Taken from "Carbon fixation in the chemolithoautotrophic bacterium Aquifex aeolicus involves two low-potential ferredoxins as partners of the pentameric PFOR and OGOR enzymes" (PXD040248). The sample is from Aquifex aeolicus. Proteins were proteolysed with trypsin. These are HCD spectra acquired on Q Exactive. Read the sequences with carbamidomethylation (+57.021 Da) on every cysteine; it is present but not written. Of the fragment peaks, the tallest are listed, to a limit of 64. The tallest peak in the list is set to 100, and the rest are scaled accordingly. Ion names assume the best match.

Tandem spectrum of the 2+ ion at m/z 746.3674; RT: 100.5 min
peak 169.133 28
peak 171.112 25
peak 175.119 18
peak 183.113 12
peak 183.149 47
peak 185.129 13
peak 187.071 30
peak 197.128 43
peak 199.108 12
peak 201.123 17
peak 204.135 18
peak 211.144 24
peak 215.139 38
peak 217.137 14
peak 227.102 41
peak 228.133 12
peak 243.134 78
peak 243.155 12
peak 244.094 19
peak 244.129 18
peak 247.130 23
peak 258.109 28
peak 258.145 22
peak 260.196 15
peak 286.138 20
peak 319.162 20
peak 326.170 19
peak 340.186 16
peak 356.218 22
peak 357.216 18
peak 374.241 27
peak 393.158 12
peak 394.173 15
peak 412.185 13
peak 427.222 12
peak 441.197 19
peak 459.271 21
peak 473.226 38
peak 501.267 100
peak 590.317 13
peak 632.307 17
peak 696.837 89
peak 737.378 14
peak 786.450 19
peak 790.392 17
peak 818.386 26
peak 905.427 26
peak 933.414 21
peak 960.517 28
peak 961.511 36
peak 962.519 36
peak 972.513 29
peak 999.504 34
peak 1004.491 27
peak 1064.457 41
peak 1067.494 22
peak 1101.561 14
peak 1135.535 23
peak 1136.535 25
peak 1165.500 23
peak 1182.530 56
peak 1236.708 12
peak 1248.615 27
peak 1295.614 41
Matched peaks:
y2+ +LK	260.196
y3+ +N	374.241
y5+ +SE	590.317
y6+ +F	737.378
y9+ +DTN	1067.494
y10+ +D	1182.530
y11+ +L	1295.614
y12++ +P	696.837
b2+ +VP	197.128
y3-NH3+	357.216
y10-NH3+	1165.500
a2+	169.133
internal-PLD	326.170
internal-PLDD	441.197
ID: VPLDDTNFSENLK [99%]
Modified residues: none; Chemical formula: C65H102N16O24; Error: -3.4 ppm; Bonds covered: 8 of 12; Protein's organism: Aquifex aeolicus; Termini: one end was not made by the enzyme